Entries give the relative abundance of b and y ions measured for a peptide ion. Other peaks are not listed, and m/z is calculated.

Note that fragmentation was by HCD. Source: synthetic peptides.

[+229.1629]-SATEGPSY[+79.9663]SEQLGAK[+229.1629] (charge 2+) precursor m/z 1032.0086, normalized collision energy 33
317.202/41 (b1)
376.276/81 (y1)
388.239/51 (b2)
447.313/28 (y2)
489.287/44 (b3)
504.334/93 (y3)
617.418/37 (y4)
618.330/100 (b4)
675.351/46 (b5)
694.837/2 (y10(2+))
723.347/3 (y11(2+))
745.477/23 (y5)
772.404/2 (b6)
859.436/8 (b7)
874.520/8 (y6)
961.552/22 (y7)
1102.466/6 (b8)
1189.498/3 (b9)
1204.581/4 (y8)
1291.613/3 (y9)
1318.540/7 (b10)
1388.666/12 (y10)
1445.688/25 (y11)
1559.683/7 (b12)
1574.730/2 (y12)
1616.704/4 (b13)
1675.778/4 (y13)
1687.741/5 (b14)
1746.815/2 (y14)

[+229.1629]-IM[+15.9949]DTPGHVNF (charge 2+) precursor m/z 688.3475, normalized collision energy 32
166.086/2 (y1)
280.129/4 (y2)
343.254/3 (b1)
379.198/2 (y3)
499.252/100 (b7(2+))
516.257/4 (y4)
548.787/22 (b8(2+))
573.278/1 (y5)
605.317/20 (b3)
605.808/21 (b9(2+))
670.331/12 (y6)
706.364/27 (b4)
771.378/4 (y7)
860.439/56 (b6)
997.497/13 (b7)
1096.566/2 (b8)

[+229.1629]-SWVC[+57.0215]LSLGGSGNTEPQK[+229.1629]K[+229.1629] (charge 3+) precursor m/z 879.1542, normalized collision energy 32
317.202/18 (b1)
376.276/36 (y1)
479.826/82 (y4(2+))
503.282/27 (b2)
544.347/9 (y5(2+))
594.871/9 (y6(2+))
602.350/27 (b3)
762.381/27 (b4)
780.941/18 (y11(2+))
837.483/100 (y12(2+))
875.465/27 (b5)
958.645/55 (y4)
962.497/27 (b6)
1017.556/9 (y15(2+))
1075.581/9 (b7)
1132.602/9 (b8)

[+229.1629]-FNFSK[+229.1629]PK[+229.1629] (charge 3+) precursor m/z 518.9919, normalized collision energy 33
237.168/4 (y2(2+))
376.276/14 (y1)
377.239/29 (b1)
415.797/12 (y3(2+))
459.313/31 (y4(2+))
473.328/100 (y2)
491.282/18 (b2)
532.847/35 (y5(2+))
541.824/99 (b5(2+))
589.869/69 (y6(2+))
638.350/7 (b3)
725.382/6 (b4)
917.618/3 (y4)

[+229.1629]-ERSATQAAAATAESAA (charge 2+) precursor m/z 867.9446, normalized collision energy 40
161.092/6 (y2)
248.124/2 (y3)
359.213/2 (b1)
515.314/3 (b2)
522.785/89 (b8(2+))
558.304/100 (b9(2+))
593.823/57 (b10(2+))
644.346/24 (b11(2+))
679.865/6 (b12(2+))
744.386/7 (b13(2+))
774.431/3 (b5)
787.902/1 (b14(2+))
902.489/5 (b6)
973.526/7 (b7)
1044.564/9 (b8)
1115.601/9 (b9)
1186.638/6 (b10)
1287.685/2 (b11)
1358.723/1 (b12)
1487.765/1 (b13)

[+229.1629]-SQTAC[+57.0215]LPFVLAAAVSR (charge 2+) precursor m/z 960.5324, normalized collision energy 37
175.119/38 (y1)
262.151/14 (y2)
317.202/51 (b1)
361.219/8 (y3)
432.257/11 (y4)
445.261/51 (b2)
503.294/14 (y5)
546.308/45 (b3)
574.331/20 (y6)
617.346/70 (b4)
687.415/18 (y7)
777.376/94 (b5)
786.483/9 (y8)
890.460/98 (b6)
933.552/8 (y9)
987.513/3 (b7)
1030.604/100 (y10)
1134.582/22 (b8)
1143.688/21 (y11)
1233.650/15 (b9)
1303.719/26 (y12)
1346.734/7 (b10)
1374.756/25 (y13)
1417.771/4 (b11)
1475.804/20 (y14)
1488.808/3 (b12)
1559.845/2 (b13)
1603.862/10 (y15)
1658.914/1 (b14)

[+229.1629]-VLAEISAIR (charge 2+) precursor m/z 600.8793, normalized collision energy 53
175.119/100 (y1)
288.203/11 (y2)
329.239/76 (b1)
359.240/7 (y3)
442.323/48 (b2)
446.272/6 (y4)
513.360/44 (b3)
559.356/9 (y5)
642.402/50 (b4)
688.399/1 (y6)
755.486/6 (b5)
759.436/2 (y7)
842.518/3 (b6)
872.520/2 (y8)

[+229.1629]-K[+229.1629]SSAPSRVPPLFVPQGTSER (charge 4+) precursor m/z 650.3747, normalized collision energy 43
175.119/100 (y1)
294.218/11 (b1(2+))
304.162/8 (y2)
337.734/6 (b2(2+))
339.164/4 (y6(2+))
381.250/14 (b3(2+))
387.691/15 (y7(2+))
391.194/8 (y3)
391.577/26 (b7(3+))
416.768/29 (b4(2+))
424.599/6 (b8(3+))
456.950/19 (b9(3+))
489.301/16 (b10(3+))
492.241/5 (y4)
508.811/15 (b6(2+))
526.996/23 (b11(3+))
549.263/34 (y5)
576.019/15 (b12(3+))
586.861/17 (b7(2+))
587.428/9 (b1)
609.042/3 (b13(3+))
636.395/6 (b8(2+))
677.321/24 (y6)
733.448/10 (b10(2+))
774.374/99 (y7)
789.990/30 (b11(2+))
832.529/8 (b4)
863.524/12 (b12(2+))
873.442/8 (y8)
1020.511/6 (y9)
1133.595/3 (y10)
1230.648/4 (y11)
1327.700/6 (y12)